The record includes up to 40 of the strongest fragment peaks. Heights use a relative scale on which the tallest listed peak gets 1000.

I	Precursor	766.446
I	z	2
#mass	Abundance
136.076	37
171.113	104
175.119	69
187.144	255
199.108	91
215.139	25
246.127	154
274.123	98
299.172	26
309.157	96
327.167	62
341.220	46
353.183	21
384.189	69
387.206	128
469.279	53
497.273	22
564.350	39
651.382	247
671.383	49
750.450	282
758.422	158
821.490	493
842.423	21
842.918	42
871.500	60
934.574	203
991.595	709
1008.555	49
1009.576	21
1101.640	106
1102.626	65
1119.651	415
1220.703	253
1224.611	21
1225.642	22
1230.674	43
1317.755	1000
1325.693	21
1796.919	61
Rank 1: TIPTQGLAVSYIIR
Probability correct: 99%
Runners-up: none
Formula: C70H118N18O20; Theoretical neutral mass: 1530.8770 Da; Bond coverage: 10 of 13; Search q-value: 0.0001
Identified fragments: y12 (1317.755), y9 (991.595), y7 (821.490), y10 (1119.651), y6 (750.450), a2 (187.144), y11 (1220.703), y5 (651.382), y8 (934.574), y10-H2O (1101.640), int GL (171.113), int PTQ-H2O (309.157), int PT (199.108), y1 (175.119), int PTQG (384.189), y10-NH3 (1102.626), int PTQ (327.167), int GLAV (341.220), y4 (564.350), immonium Y (136.076), int QGL (299.172), b2 (215.139), int PTQGL (497.273)

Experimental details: Organisms in this study: Spodoptera frugiperda and Trichoplusia ni. Recorded for this sample: strain: High Five; material: cells; extract: tryptic peptides, high pH reversed-phase prefractionated; method: MaxQuant Andromeda peak list, HCD FTMS. Peptides were generated by digestion with trypsin. Where isotope peaks gave a fragment's charge, it was converted to its singly charged m/z.